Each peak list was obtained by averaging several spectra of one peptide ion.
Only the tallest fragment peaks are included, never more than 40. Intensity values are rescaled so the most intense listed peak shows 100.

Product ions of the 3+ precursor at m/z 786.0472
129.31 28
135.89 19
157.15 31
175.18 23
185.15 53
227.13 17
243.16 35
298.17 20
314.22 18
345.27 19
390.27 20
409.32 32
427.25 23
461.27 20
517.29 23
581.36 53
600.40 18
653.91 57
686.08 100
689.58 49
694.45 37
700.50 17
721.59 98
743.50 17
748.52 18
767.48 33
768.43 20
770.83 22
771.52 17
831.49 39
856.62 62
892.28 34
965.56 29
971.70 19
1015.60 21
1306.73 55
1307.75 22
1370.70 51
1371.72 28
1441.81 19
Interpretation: IALEM[Oxidation]AGNVAPEEALHIGDSM[Oxidation]R (99%)
Modified residues: oxidation on M5 and oxidation on M21
Calculated monoisotopic mass: 2355.1199 Da
Explained intensity: 60%
Bond coverage: 15 of 21
Stretches of unproven order: G7-N8, P11-E13, A14-L15, G18-D19, S20-M21
Labelled peaks:
129.31 28 ?
135.89 19 ?
157.15 31 a2 or y1-H2O
175.18 23 y1
185.15 53 b2
227.13 17 ?
243.16 35 ?
298.17 20 b3
314.22 18 ?
345.27 19 ?
390.27 20 ?
409.32 32 y3
427.25 23 b4
461.27 20 ?
517.29 23 ?
581.36 53 y5
600.40 18 ?
653.91 57 ?
686.08 100 y12²⁺
689.58 49 ?
694.45 37 y6
700.50 17 ?
721.59 98 y13²⁺
743.50 17 ?
748.52 18 y21³⁺
767.48 33 ?
768.43 20 ?
770.83 22 y14²⁺
771.52 17 ?
831.49 39 y7
856.62 62 y16²⁺
892.28 34 y17²⁺
965.56 29 y18²⁺ or b19-H2O²⁺
971.70 19 ?
1015.60 21 y9
1306.73 55 ?
1307.75 22 ?
1370.70 51 y12
1371.72 28 y12 M+1
1441.81 19 y13

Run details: Sample organism: Zea mays. Fragmented by HCD. Low-resolution MS/MS; allow 0.5 m/z on fragment masses.